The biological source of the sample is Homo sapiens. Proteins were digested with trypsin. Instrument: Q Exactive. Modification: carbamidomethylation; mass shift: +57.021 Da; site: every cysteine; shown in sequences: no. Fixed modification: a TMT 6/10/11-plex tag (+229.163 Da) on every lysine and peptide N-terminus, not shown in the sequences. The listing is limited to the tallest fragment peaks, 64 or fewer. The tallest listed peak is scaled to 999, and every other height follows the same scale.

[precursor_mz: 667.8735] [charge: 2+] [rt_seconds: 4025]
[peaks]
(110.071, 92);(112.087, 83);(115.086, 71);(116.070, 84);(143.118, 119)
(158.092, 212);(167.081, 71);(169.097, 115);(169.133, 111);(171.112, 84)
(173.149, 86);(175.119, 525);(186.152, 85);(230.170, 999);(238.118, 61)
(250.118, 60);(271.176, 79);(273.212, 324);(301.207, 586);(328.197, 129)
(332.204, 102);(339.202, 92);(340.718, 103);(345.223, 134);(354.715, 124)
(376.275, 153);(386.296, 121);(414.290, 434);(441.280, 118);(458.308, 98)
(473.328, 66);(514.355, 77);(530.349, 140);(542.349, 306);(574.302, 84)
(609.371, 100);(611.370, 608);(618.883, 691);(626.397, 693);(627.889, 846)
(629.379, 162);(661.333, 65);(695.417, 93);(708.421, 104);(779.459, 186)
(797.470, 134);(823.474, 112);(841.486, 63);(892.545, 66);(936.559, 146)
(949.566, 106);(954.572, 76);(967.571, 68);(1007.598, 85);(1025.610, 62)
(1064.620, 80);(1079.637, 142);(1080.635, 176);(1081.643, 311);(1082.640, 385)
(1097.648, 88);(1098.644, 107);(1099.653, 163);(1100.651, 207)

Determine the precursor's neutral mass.
That works out to 1333.732 Da: (m/z − 1.00728) × 2.

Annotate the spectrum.
y(1) +R = 175.12, y(3) +GL = 345.22, y(4) +L = 458.31, y(6) +PA = 626.40, b(1) +A = 301.21, b(2) +L = 414.29, b(3) +Q = 542.35, y(1)-17 = 158.09, y(2)-17 = 271.18, y(3)-17 = 328.20, y(4)-17 = 441.28, y(6)-17 = 609.37, y(7)-98 = 695.42, y(8)-98 = 823.47, y(9)-98 = 936.56, b(4)-98 = 611.37, b(5)-98 = 708.42, b(6)-98 = 779.46, b(7)-98 = 892.55, b(8)-98 = 949.57, a(1) = 273.21, a(2) = 386.30, a(3) = 514.36, prec-98^2+ = 618.88, internal LG-28 = 143.12, internal PA = 169.10, internal LG = 171.11, internal PALG = 339.20, imm. R-17 = 112.09, cleaved tag = 230.17

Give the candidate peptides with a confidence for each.
ALQS(ph)PALGLR
Confidence: 0.99
Competing matches: none

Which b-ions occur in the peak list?
b1, b2 and b3.

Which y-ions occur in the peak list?
y1, y3, y4 and y6.

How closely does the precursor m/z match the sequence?
With a calculated m/z of 667.8734, the error comes to +0.2 ppm.

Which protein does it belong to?
Ras GTPase-activating-like protein IQGAP1 (IQGAP1, P46940), residues 327 to 336.